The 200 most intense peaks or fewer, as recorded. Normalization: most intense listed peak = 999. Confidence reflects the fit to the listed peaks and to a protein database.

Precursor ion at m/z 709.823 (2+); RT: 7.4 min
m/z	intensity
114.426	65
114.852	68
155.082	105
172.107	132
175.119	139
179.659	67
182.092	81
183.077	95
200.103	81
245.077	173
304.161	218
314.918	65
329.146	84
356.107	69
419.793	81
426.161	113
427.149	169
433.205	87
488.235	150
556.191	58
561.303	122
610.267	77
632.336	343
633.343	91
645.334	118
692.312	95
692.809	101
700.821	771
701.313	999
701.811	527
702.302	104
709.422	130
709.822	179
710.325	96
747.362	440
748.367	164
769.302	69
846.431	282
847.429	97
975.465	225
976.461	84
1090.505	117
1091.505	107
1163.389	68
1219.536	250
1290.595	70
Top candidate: QAEDEVDAKEER 0.99
Elemental formula: C56H91N17O26
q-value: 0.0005
Residues whose order the peaks leave open: none
Peak assignments:
y1	175.12
y2	304.16
y3	433.21
y4	561.30
y5	632.34
y6	747.36
y7	846.43
y8	975.47
y8++	488.24
y9	1090.51
y10	1219.54
y10++	610.27
y11	1290.60
b2	200.10
b3	329.15
b2-H2O	182.09
b2-NH3	183.08
b4-H2O	426.16
b4-NH3	427.15
b5-NH3	556.19
b7-H2O	769.30
a2	172.11
precursor-H2O++	700.82
precursor-NH3++	701.31
precursor++	709.82
int ED	245.08
y5 M+1	633.34
precursor-NH3++ M+1	701.81
precursor++ M+1	710.33
y6 M+1	748.37
y7 M+1	847.43
y8 M+1	976.46
y9 M+1	1091.51

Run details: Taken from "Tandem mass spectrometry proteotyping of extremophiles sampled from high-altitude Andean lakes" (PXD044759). Cells grown in liquid culture; proteins loaded on SP3 beads, reduced, alkylated and trypsin-digested; peptides analysed by shotgun LC-MS/MS on a Q Exactive HF. Conditions of this sample: organism: unclassified Chromatiaceae bacterium; strain: isolate SS13; material: cells. Digestion enzyme: trypsin. Acquisition was done on Q Exactive HF.